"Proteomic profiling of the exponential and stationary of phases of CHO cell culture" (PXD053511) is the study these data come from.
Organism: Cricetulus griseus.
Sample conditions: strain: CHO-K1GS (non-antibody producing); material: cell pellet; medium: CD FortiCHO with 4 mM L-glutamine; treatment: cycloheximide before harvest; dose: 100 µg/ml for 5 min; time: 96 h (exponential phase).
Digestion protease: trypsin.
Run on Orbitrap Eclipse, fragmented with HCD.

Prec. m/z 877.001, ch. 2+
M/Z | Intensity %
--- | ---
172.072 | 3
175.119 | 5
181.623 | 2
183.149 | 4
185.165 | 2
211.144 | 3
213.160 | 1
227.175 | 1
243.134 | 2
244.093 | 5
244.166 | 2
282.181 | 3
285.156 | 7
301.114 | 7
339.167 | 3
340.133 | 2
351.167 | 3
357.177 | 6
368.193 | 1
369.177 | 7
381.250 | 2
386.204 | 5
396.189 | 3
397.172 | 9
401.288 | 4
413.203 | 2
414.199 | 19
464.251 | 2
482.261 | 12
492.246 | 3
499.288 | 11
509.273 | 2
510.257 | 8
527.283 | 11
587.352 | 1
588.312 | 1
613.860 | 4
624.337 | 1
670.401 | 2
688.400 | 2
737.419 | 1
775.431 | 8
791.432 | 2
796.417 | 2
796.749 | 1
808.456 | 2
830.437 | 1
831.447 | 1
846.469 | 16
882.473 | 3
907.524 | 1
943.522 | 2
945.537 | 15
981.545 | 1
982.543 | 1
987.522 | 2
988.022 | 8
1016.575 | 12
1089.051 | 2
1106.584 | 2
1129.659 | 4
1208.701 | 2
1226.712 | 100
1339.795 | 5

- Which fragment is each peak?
  175.119 -> y1 +R, 401.288 -> y3 +LI, 587.352 -> y5 +AD, 688.400 -> y6 +T, 775.431 -> y7 +S, 846.469 -> y8 +A, 945.537 -> y9 +V, 1016.575 -> y10 +A, 1129.659 -> y11 +L, 1226.712 -> y12 +P, 613.860 -> y12(2+), 1339.795 -> y13 +L, 670.401 -> y13(2+), 285.156 -> b3 +LGN, 414.199 -> b4 +E, 527.283 -> b5 +L, 624.337 -> b6 +P, 737.419 -> b7 +L, 808.456 -> b8 +A, 907.524 -> b9 +V, 499.288 -> y4-17, 1208.701 -> y12-18, 396.189 -> b4-18, 397.172 -> b4-17, 509.273 -> b5-18, 510.257 -> b5-17, 791.432 -> b8-17, 386.204 -> a4, 172.072 -> int. GN, 183.149 -> int. LP-28, 211.144 -> int. LP, 227.175 -> int. LI, 243.134 -> int. EL, 244.093 -> int. NE, 282.181 -> int. PLA, 301.114 -> int. GNE, 339.167 -> int. NEL-18, 357.177 -> int. NEL, 381.250 -> int. PLAV

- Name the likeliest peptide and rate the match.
  LGNELPLAVASTADLIR
Match confidence: high, 99%
Next best: none close

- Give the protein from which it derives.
  LAS1-like (S. cerevisiae) (A0A8C2N2S0), residues 65 to 81 (not unique: other genes encoding it, 2).

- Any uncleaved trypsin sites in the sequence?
  Count: 0.

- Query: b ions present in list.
  b3, b4, b5, b6, b7, b8 and b9.

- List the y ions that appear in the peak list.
  y1, y3, y5, y6, y7, y8, y9, y10, y11, y12 and y13.